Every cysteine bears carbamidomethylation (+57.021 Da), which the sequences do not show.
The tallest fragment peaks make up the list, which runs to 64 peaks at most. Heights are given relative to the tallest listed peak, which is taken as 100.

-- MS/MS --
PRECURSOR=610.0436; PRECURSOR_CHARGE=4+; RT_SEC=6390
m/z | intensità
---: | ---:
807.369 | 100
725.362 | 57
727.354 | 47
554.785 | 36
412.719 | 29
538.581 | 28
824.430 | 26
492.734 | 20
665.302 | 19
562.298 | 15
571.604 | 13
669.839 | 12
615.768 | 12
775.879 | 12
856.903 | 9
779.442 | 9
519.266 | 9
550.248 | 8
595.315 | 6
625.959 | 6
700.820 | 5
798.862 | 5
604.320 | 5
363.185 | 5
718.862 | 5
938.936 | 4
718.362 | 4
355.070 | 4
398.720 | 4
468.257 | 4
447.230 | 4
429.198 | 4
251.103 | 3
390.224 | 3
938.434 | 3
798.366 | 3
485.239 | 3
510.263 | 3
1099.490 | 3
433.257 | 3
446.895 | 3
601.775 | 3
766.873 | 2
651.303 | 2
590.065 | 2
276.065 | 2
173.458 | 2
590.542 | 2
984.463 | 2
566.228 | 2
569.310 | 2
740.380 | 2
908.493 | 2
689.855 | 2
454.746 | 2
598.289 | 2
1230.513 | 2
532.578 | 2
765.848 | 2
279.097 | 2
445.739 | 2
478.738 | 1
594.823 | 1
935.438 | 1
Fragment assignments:
468.257,y4
569.310,y5
779.442,y7
390.224,y7^2+
908.493,y8
454.746,y8^2+
519.266,y9^2+
554.785,y10^2+
604.320,y11^2+
669.839,y12^2+
446.895,y12^3+
727.354,y13^2+
485.239,y13^3+
807.369,y14^2+
538.581,y14^3+
856.903,y15^2+
571.604,y15^3+
938.434,y16^2+
625.959,y16^3+
433.257,b3
562.298,b4
725.362,b5
363.185,b5^2+
824.430,b6
412.719,b6^2+
984.463,b7
492.734,b7^2+
1099.490,b8
550.248,b8^2+
615.768,b9^2+
665.302,b10^2+
700.820,b11^2+
445.739,y8-18^2+
510.263,y9-18^2+
595.315,y11-18^2+
798.366,y14-18^2+
798.862,y14-17^2+
276.065,internal-CD
429.198,internal-VAEE
447.230,y12^3+ 13C
938.936,y16^2+ 13C
Suggested sequence: RYIEYVCDMVAEEPITPHSK (99%)
Mods: only the fixed ones | Elemental formula: C107H165N27O34S2 | Calculated monoisotopic mass: 2436.1454 Da | Precursor error: -0.0 ppm | Cleavages seen: 13 of 19 | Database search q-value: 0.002 | Protein's organism: Mus musculus | Observed mass: 2436.145 Da

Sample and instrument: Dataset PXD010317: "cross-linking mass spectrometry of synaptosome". The analysed material came from Mus musculus. Cross-linking mass spectrometry with the MS-cleavable cross-linker DSSO was used to map protein-protein interactions and complex architecture in synaptosome and microsome fractions from mouse hippocampus and cerebellum. Each preparation was fractionated by strong cation exchange and the later, higher-charged fractions were analysed by LC-MS. Synaptosomes/microsomes isolated by sucrose-gradient centrifugation, cross-linked with 1 mM DSSO, reduced, alkylated, Lys-C/trypsin digested, SCX fractionated; C18 reversed-phase LC on Orbitrap with CID-MS2-MS3-ETD-MS2 acquisition. Proteins were proteolysed with trypsin. Peptides were fragmented with CID and the spectra were recorded on LTQ Orbitrap Elite.